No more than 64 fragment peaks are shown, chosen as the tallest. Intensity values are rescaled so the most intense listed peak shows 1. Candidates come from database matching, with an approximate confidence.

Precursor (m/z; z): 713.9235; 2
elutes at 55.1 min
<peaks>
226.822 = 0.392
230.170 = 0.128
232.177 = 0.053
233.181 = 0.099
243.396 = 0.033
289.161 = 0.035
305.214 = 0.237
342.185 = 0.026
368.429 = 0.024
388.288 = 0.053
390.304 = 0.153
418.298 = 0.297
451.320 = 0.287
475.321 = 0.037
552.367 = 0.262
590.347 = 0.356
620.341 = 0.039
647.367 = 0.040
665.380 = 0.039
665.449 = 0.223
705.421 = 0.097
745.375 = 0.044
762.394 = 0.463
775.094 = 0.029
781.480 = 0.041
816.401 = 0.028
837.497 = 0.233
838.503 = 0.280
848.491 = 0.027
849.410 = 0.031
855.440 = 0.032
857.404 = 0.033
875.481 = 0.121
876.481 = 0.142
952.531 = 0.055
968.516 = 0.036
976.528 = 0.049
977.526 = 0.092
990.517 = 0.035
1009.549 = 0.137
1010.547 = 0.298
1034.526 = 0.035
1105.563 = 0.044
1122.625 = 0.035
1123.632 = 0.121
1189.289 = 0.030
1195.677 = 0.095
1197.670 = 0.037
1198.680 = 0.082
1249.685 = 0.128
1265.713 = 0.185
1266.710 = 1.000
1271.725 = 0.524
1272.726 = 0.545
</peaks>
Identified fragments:
mz,ion
451.320,y(1)
552.367,y(2)
665.449,y(3)
837.497,y(5)
952.531,y(6)
1009.549,y(7)
418.298,b(1)
475.321,b(2)
590.347,b(3)
647.367,b(4)
762.394,b(5)
875.481,b(6)
976.528,b(7)
390.304,a(1)
305.214,tag ion
Potential peptides:
- (tmtpro)-LGDGDITK(tmtpro) (confidence 99%)
Formula: C50[13C]14H109N11[15N]4O20 | Mass error: +0.0 ppm | Matched intensity: 37% | Backbone bonds with an ion: 7 of 7 | Protein: nitrite reductase (cytochrome; ammonia-forming) (nrfA, Q6MJF3) | Taxon: Bdellovibrio bacteriovorus | Observed mass: 1425.832 Da

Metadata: The sample derives from Bdellovibrio bacteriovorus HD100. The sample: strain: HD100 and K-12 MG1655; material: cell pellet; genotype: wild type; medium: Ca/HEPES buffer. Proteolytic enzyme: trypsin. Analysis was carried out on Orbitrap Fusion Lumos.